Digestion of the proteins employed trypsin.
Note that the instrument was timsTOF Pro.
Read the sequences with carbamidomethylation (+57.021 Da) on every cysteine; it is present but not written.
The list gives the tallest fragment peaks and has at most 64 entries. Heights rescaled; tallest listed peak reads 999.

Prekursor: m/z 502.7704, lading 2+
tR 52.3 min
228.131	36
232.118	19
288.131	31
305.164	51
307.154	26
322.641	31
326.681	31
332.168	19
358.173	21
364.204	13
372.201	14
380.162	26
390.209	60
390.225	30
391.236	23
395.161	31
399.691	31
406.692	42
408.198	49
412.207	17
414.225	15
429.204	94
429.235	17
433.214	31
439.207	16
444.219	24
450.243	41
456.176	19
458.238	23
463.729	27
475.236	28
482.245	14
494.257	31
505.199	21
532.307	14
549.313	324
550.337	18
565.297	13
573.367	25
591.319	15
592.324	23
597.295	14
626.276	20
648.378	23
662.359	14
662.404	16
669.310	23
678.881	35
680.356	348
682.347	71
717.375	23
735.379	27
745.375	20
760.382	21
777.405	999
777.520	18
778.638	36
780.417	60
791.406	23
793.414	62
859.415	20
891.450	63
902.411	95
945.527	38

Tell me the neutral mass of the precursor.
Multiplying (m/z − 1.00728) by 2 gives a neutral mass of 1003.526 Da.

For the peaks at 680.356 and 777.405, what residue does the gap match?
Between the peaks lies a gap of 97.049, matching proline (P), for which the residue mass is 97.053.

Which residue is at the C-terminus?
Arginine, symbol R.

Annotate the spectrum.
m/z 450.243: y(3)
m/z 549.313: y(4)
m/z 680.356: y(5)
m/z 777.405: y(6)
m/z 891.450: y(7)
m/z 228.131: b(2)
m/z 305.164: y(2)-NH3
m/z 433.214: y(3)-NH3
m/z 332.168: y(5)-NH3++
m/z 760.382: y(6)-NH3
m/z 439.207: b(4)-NH3
m/z 494.257: precursor-NH3++

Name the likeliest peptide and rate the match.
LNPMVQFR
Assignment confidence: 0.99

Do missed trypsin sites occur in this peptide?
It has none.

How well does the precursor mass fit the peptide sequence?
The m/z calculates to 502.7709, so the error is -1.1 ppm.

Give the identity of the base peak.
The peak at m/z 777.405 is the ion y(6), which here means the last 6 residues (PMVQFR), charge 1+.

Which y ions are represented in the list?
y3, y4, y5, y6 and y7.